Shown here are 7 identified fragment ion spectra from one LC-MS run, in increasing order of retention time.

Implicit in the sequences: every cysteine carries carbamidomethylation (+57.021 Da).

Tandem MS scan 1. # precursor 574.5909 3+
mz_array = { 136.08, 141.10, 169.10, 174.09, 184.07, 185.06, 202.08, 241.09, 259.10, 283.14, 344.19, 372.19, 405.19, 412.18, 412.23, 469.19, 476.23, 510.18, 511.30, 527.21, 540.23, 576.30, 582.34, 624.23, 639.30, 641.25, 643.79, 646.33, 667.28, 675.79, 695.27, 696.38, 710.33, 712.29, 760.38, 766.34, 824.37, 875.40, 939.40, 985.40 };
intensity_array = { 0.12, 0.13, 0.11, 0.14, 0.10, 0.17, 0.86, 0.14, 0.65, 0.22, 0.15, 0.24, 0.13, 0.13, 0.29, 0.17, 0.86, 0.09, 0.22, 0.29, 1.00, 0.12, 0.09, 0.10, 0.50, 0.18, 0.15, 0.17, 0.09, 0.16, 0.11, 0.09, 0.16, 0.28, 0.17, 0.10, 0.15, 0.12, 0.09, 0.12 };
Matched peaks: y3 = 469.19, y4 = 540.23, y5 = 639.30, y6 = 710.33, y7 = 824.37, y8 = 939.40, y12 2+ = 675.79, b2 = 202.08, b3 = 259.10, b4 = 372.19, y3-CH4SO = 405.19, y4-CH4SO = 476.23, y6-CH4SO = 646.33, y7-CH4SO = 760.38, y8-CH4SO = 875.40, y12-CH4SO 2+ = 643.79, y12-NH3 2+ = 667.28, b2-H2O = 184.07, b2-NH3 = 185.06, b3-H2O = 241.09, b8-NH3 = 766.34, a2 = 174.09, a4 = 344.19, internal-PA-CO = 141.10, internal-PA = 169.10, internal-PAN = 283.14, internal-PANE = 412.18, internal-PANED = 527.21, internal-PANEDN = 641.25
What it could be:
#1 NSGLPANEDNAVAM[+15.9949]M[+15.9949]R (confidence 99%)
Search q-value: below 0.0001
Protein: EF-hand domain-containing protein (KIW84_065015, A0A9D4WFK9)
Residues the ladder does not order: N1-S2, P5-E8, M14-R16

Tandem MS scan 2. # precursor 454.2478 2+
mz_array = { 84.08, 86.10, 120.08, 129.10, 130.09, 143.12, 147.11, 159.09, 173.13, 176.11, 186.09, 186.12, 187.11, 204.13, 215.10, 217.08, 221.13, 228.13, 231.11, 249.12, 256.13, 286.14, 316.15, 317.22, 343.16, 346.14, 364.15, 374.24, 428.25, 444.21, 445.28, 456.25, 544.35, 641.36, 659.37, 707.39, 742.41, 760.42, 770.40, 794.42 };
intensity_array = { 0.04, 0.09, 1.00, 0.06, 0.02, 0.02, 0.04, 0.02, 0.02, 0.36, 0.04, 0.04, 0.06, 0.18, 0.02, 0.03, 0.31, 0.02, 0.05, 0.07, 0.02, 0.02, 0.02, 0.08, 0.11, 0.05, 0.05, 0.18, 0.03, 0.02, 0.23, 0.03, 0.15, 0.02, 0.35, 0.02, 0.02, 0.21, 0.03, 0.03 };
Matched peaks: y1 = 147.11, y2 = 204.13, y3 = 317.22, y4 = 374.24, y5 = 445.28, y6 = 544.35, y7 = 659.37, y8 = 760.42, b2 = 249.12, b3 = 364.15, y1-H2O = 129.10, y1-NH3 = 130.09, y2-H2O = 186.12, y2-NH3 = 187.11, y5-NH3 = 428.25, y7-H2O = 641.36, y8-H2O = 742.41, b2-H2O = 231.11, b3-H2O = 346.14, a2 = 221.13, internal-DV = 215.10, internal-TD = 217.08, internal-VAG = 228.13, internal-DVA = 286.14, internal-TDV = 316.15, internal-DVAG = 343.16, imm K-NH3 = 84.08, imm L/I = 86.10, imm F = 120.08
What it could be:
#1 FTDVAGLGK (confidence 99%)
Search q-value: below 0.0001
Protein: Inactive ATP-dependent zinc metalloprotease FTSHI 2 (KIW84_058165, A0A9D5APW6)
Residues the ladder does not order: none

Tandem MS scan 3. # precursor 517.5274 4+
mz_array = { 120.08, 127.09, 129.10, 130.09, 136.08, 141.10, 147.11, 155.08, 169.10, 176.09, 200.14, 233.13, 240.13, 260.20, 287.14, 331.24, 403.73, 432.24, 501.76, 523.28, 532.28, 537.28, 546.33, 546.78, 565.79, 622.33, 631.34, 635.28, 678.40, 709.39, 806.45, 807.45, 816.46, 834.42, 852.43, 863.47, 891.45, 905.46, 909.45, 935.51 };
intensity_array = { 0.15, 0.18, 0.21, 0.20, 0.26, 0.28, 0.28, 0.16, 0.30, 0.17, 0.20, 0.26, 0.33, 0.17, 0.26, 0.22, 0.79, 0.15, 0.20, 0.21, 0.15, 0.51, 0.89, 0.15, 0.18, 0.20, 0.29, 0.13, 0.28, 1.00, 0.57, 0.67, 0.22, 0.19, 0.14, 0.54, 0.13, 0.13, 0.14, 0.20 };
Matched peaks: y1 = 147.11, y2 = 260.20, y3 = 331.24, y5 = 546.33, y6 = 709.39, y7 = 806.45, y7 2+ = 403.73, y8 = 863.47, y8 2+ = 432.24, b8 = 852.43, b13 2+ = 631.34, y1-H2O = 129.10, y1-NH3 = 130.09, y16-NH3 2+ = 807.45, b6-H2O = 635.28, b8-H2O = 834.42, b10-H2O 2+ = 501.76, b11-H2O 2+ = 537.28, b13-H2O 2+ = 622.33, internal-GP-CO = 127.09, internal-AP-CO = 141.10, internal-GP = 155.08, internal-AP = 169.10, internal-KA = 200.14, internal-APA = 240.13, internal-SQA = 287.14, imm Y = 136.08
What it could be:
#1 EAVHTDKAPAALGPYSQAIK (confidence 90%)
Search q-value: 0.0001
Protein: Uncharacterized protein (KIW84_054967, A0A9D5AJ66)
Residues the ladder does not order: E1-A8, P9-L12, S16-Q17

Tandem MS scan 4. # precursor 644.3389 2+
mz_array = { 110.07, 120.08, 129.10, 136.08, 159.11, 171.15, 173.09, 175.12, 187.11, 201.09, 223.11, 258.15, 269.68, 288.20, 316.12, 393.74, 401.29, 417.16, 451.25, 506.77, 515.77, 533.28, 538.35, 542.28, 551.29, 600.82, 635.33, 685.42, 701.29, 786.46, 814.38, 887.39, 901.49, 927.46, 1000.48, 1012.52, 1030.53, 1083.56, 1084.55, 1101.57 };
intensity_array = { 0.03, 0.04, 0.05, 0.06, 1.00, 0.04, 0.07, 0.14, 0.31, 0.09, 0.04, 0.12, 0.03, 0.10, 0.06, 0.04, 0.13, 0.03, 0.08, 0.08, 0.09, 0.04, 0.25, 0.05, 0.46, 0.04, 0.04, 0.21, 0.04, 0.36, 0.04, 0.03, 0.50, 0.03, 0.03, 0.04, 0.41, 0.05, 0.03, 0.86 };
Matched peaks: y1 = 175.12, y2 = 288.20, y3 = 401.29, y4 = 538.35, y5 = 685.42, y6 = 786.46, y6 2+ = 393.74, y7 = 901.49, y7 2+ = 451.25, y8 = 1030.53, y8 2+ = 515.77, y9 = 1101.57, y9 2+ = 551.29, y10 2+ = 600.82, b2 = 187.11, b3 = 258.15, b8 = 887.39, b9 = 1000.48, y8-H2O = 1012.52, y8-H2O 2+ = 506.77, y9-H2O = 1083.56, y9-NH3 = 1084.55, y9-H2O 2+ = 542.28, a2 = 159.11, precursor-H2O 2+ = 635.33, internal-AE-CO = 173.09, internal-AE = 201.09, internal-AED = 316.12, internal-AEDT = 417.16, imm H = 110.07, imm F = 120.08
What it could be:
#1 SVAEDTFHIIR (confidence 99%)
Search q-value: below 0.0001
Residues the ladder does not order: none

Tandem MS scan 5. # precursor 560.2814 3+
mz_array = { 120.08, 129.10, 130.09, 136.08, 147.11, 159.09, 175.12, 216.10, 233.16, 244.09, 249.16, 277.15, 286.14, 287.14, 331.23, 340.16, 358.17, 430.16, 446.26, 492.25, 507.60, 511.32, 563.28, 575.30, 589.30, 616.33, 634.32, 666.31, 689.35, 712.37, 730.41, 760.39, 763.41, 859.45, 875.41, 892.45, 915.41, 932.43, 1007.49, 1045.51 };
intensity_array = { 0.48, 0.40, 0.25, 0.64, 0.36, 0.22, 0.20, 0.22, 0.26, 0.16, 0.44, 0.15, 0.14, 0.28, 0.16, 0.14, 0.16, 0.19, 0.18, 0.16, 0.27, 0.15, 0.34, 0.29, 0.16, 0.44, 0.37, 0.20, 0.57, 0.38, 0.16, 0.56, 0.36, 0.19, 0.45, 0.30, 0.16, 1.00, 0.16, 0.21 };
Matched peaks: y1 = 147.11, y3 = 331.23, y4 = 446.26, y5 = 575.30, y6 = 689.35, y7 = 760.39, y8 = 875.41, y9 = 932.43, y10 = 1045.51, b2 = 277.15, b4 = 492.25, b5 = 563.28, b6 = 634.32, y1-H2O = 129.10, y1-NH3 = 130.09, y9-NH3 = 915.41, a2 = 249.16, internal-SQ = 216.10, internal-NE = 244.09, internal-LGD = 286.14, internal-SQA = 287.14, internal-SQAA = 358.17, internal-DANE = 430.16, imm Y = 136.08
What it could be:
#1 YLSQAALGDANEDAIK (confidence 99%)
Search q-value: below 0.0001
Protein: Ribulose bisphosphate carboxylase/oxygenase activase, chloroplastic (KIW84_021309, A0A9D4Y8Q1)
Residues the ladder does not order: Y1-L2, S3-Q4, A14-I15

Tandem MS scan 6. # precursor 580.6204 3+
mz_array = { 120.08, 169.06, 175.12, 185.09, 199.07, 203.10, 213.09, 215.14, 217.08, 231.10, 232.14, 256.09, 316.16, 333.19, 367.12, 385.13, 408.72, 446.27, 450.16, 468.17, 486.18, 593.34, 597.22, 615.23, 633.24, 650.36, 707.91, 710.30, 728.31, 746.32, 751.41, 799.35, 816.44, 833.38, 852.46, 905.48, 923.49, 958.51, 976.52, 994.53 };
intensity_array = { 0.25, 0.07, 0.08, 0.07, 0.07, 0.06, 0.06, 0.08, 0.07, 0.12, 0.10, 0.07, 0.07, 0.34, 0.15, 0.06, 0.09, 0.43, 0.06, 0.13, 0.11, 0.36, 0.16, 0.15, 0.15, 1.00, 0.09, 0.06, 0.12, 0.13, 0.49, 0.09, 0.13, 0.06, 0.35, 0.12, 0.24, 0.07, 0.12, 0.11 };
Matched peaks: y1 = 175.12, y2 = 232.14, y3 = 333.19, y4 = 446.27, y5 = 593.34, y6 = 650.36, y7 = 751.41, y8 = 852.46, y9 = 923.49, y10 = 994.53, b6 = 633.24, b7 = 746.32, y3-NH3 = 316.16, y9-H2O = 905.48, y10-H2O = 976.52, b2-H2O = 169.06, b3-H2O = 256.09, b4-H2O = 385.13, b5-H2O = 486.18, b6-H2O = 615.23, b7-H2O = 728.31, b8-H2O = 799.35, internal-TT-H2O = 185.09, internal-SE-H2O = 199.07, internal-TT = 203.10, internal-ET-H2O = 213.09, internal-IT = 215.14, internal-SE = 217.08, internal-ET = 231.10, imm F = 120.08
What it could be:
#1 EGSETEIAATTGFITGR (confidence 99%)
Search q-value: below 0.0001
Protein: Protein TIC 214 (ycf1, A0A0F6NG81)
Residues the ladder does not order: E1-E6

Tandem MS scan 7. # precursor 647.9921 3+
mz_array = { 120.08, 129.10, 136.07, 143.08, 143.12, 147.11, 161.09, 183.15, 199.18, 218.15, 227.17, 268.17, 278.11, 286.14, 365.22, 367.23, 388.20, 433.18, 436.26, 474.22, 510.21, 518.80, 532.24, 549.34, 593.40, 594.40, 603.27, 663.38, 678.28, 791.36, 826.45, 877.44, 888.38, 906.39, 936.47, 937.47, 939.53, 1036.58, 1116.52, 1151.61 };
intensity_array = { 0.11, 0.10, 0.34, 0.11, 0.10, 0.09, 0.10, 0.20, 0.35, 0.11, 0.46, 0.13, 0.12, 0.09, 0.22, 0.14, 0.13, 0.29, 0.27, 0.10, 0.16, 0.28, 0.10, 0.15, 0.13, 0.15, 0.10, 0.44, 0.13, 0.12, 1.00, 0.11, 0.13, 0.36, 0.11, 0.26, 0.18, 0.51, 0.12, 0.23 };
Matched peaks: y1 = 147.11, y2 = 218.15, y3 = 365.22, y4 = 436.26, y5 = 549.34, y6 = 663.38, y7 = 826.45, y8 = 939.53, y9 = 1036.58, y9 2+ = 518.80, y10 = 1151.61, y16 2+ = 877.44, b5 = 474.22, b7 = 678.28, b8 = 791.36, b9 = 906.39, b11 = 1116.52, y1-H2O = 129.10, b9-H2O = 888.38, a2 = 161.09, internal-YN = 278.11, internal-GEV = 286.14, internal-GEVM[+15.9949] = 433.18, imm F = 120.08, imm Y = 136.07
What it could be:
#1 STGEVM[+15.9949]GIDPLYNIAFAK (confidence 99%)
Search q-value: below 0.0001
Protein: Carbamoyl phosphate synthase arginine-specific large chain, chloroplastic (KIW84_057661, A0A9D5AP59)
Residues the ladder does not order: S1-T2, G3-V5, M6-G7

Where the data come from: The biological material was derived from Lathyrus oleraceus. Recorded for this sample: material: chloroplast membrane fraction; extract: sucrose gradient membrane fraction, in-gel tryptic digest. The proteins underwent trypsin digestion. Data acquired on Orbitrap Eclipse.